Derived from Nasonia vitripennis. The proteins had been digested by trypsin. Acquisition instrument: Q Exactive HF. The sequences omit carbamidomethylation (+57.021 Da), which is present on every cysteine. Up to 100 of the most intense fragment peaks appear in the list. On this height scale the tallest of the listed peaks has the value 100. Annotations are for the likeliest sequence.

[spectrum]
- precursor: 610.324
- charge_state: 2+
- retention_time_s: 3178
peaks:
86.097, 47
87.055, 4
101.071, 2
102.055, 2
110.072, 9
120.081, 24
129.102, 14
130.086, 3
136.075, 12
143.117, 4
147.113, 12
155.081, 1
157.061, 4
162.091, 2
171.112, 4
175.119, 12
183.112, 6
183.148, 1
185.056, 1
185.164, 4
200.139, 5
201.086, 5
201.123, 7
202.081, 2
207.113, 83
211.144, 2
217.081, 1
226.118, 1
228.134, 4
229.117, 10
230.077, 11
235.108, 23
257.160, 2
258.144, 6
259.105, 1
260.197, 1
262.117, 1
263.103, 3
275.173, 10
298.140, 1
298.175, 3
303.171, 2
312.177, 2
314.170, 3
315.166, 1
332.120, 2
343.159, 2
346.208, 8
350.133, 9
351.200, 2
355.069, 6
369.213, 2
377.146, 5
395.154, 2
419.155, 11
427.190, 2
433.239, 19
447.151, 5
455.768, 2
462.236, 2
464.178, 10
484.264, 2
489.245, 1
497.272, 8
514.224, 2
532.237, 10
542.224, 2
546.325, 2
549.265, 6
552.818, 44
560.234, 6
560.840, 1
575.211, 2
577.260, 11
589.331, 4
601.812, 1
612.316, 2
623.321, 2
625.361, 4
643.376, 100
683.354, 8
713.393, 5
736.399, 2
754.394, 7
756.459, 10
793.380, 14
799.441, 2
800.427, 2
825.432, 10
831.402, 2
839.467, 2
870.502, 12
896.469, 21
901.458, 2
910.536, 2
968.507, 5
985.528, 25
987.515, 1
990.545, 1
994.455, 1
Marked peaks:
147.113  y1 +K
275.173  y2 +Q
346.208  y3 +A
433.239  y4 +S
546.325  y5 +L
643.376  y6 +P
756.459  y7 +L
870.502  y8 +N
985.528  y9 +D
235.108  b2 +SF
350.133  b3 +D
464.178  b4 +N
577.260  b5 +L
129.102  y1-H2O
130.086  y1-NH3
257.160  y2-H2O
258.144  y2-NH3
625.361  y6-H2O
968.507  y9-NH3
484.264  y9-H2O 2+
332.120  b3-H2O
447.151  b4-NH3
560.234  b5-NH3
207.113  a2
549.265  a5
601.812  parent-NH3 2+
183.112  int. LS-H2O
183.148  int. LP-CO
200.139  int. NL-CO
201.123  int. LS
202.081  int. DN-CO
211.144  int. LP
228.134  int. NL
230.077  int. DN
263.103  int. FD
298.175  int. PLS
343.159  int. DNL
369.213  int. PLSA
377.146  int. FDN
497.272  int. PLSAQ
86.097  imm L/I
87.055  imm N
101.071  imm Q
120.081  imm F
Shortlist:
* SFDNLPLSAQK: 90%
Matched intensity: 66%; Cleavages seen: 9 of 10; Species: Nasonia vitripennis; Observed mass: 1218.633 Da; Residues the ladder does not order: S1-F2